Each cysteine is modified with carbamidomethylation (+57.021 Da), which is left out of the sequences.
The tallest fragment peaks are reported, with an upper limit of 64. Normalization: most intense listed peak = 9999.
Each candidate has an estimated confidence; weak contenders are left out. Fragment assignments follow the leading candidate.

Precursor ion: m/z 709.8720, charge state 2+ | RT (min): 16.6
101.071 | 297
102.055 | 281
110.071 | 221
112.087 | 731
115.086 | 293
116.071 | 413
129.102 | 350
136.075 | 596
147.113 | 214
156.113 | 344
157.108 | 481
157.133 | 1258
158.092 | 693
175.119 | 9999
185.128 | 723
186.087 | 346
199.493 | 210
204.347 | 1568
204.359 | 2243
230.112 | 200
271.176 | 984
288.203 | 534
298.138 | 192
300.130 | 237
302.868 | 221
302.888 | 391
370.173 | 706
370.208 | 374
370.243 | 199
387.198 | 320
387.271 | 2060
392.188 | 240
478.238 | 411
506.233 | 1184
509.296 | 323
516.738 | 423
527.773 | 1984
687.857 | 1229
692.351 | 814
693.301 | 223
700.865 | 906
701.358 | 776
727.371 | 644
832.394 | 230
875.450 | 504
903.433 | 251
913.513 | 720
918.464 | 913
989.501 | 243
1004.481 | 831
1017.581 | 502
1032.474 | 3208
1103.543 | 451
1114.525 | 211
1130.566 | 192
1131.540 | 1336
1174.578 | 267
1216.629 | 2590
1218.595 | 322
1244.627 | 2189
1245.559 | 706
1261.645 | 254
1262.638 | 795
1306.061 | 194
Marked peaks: -
Matches: no confident match
Observed mass: 1417.729 Da

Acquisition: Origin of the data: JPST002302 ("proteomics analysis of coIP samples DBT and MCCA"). The sample is from Mus musculus. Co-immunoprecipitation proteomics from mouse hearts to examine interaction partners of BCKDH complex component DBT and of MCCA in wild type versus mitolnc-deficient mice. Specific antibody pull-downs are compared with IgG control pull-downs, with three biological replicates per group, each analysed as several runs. The sample: genotype: wild type; treatment: IgG control pull-down. The digest was prepared with trypsin. Instrument: Q Exactive (fragmentation by HCD).